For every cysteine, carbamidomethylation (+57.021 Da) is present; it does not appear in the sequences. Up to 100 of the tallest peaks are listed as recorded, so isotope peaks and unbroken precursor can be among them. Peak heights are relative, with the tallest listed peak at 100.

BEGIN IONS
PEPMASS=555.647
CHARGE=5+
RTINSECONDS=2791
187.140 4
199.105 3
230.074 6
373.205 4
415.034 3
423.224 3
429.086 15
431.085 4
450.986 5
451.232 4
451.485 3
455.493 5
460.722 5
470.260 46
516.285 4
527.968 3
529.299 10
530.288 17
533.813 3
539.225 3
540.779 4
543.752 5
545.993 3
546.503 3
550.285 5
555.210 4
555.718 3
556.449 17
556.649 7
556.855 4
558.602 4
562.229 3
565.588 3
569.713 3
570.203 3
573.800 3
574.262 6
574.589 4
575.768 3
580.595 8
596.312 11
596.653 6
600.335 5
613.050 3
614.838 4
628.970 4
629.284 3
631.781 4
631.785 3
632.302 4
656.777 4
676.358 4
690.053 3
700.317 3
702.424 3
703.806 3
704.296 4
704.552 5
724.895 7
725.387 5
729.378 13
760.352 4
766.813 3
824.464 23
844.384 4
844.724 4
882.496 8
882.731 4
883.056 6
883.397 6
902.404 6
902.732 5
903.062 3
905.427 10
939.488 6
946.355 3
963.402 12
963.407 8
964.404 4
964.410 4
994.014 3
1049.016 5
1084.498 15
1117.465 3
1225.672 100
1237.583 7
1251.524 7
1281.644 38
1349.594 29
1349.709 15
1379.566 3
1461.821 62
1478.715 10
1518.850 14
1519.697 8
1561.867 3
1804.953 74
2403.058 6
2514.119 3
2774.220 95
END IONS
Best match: AGDQELHICACGLSGNKPYCDGSHK 90%
Mods: only the fixed ones | Elemental formula: C113H176N36O40S3 | Calculated mass: 2773.2007 Da | Matched intensity: 19% | Backbone bonds with an ion: 8 of 24 | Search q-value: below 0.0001 | Source protein: CDGSH-type zinc finger domain protein (CPM_0280, A0A1N5SPP9) | Residues: 17-41 | Species: Cuniculiplasma divulgatum | Precursor neutral mass: 2773.199 Da
Annotated peaks: y8 963.402; y11++ +GNK 631.781; y12 +S 1349.594; y14 +GL 1519.697; y14++ 760.352; y21 2403.058; y22+++ +Q 844.384; y23+++ +D 882.731; b12++ 656.777; y22-NH3 2514.119; parent 2774.220; y22+++ isotope 844.724; y8 isotope 964.404; y8 isotope 964.410

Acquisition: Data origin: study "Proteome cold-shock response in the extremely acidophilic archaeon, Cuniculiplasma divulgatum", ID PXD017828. The sample material stems from Cuniculiplasma divulgatum. The sample: strain: S5 (JCM 30642T); material: cells; medium: modified DSMZ medium 88. Protein cleavage by trypsin.